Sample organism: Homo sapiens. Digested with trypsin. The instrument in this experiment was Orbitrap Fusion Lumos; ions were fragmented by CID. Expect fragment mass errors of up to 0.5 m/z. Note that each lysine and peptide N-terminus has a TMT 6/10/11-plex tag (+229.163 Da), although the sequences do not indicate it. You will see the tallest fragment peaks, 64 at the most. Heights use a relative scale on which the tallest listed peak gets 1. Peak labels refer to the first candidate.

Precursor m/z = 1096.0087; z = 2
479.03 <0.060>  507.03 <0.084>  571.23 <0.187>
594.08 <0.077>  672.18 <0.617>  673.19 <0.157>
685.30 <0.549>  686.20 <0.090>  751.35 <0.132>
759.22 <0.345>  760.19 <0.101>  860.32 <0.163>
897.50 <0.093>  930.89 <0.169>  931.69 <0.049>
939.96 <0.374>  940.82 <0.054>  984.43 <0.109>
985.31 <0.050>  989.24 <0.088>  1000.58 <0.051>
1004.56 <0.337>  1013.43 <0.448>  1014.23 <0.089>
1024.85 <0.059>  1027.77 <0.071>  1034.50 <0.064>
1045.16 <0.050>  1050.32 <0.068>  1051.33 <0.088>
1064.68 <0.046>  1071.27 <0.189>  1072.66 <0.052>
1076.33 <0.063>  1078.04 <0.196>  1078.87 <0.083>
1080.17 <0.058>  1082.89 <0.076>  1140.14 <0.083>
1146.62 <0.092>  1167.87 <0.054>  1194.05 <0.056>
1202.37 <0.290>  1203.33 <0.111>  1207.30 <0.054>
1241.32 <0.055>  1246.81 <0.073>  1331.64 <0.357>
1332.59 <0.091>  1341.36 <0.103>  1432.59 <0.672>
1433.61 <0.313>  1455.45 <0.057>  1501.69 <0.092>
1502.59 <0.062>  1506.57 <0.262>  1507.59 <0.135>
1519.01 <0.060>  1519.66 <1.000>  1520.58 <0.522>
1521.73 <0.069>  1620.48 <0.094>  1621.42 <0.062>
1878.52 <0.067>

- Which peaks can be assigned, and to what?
  672.18 (y5); 759.22 (y6 +S); 860.32 (y7 +T); 989.24 (y8 +E); 1207.30 (y10 +SM); 1506.57 (y13 +PDS); 1620.48 (y14 +N); 571.23 (b3 +DIL); 685.30 (b4 +N); 897.50 (b6 +PD); 984.43 (b7 +S); 1202.37 (b9 +SM); 1331.64 (b10 +E); 1432.59 (b11 +T); 1519.66 (b12 +S); 1501.69 (b12-H2O); 673.19 (y5 iso1); 686.20 (b4 iso1); 760.19 (y6 iso1); 985.31 (b7 iso1); 1203.33 (b9 iso1); 1332.59 (b10 iso1); 1433.61 (b11 iso1); 1507.59 (y13 iso1); 1520.58 (b12 iso1); 1621.42 (y14 iso1)

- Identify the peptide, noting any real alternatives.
  DILNPDSSMETSPDFFF
Estimated confidence: 99%

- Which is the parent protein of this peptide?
  Gamma-interferon-inducible protein 16 (IFI16, Q16666), residues 769 to 785.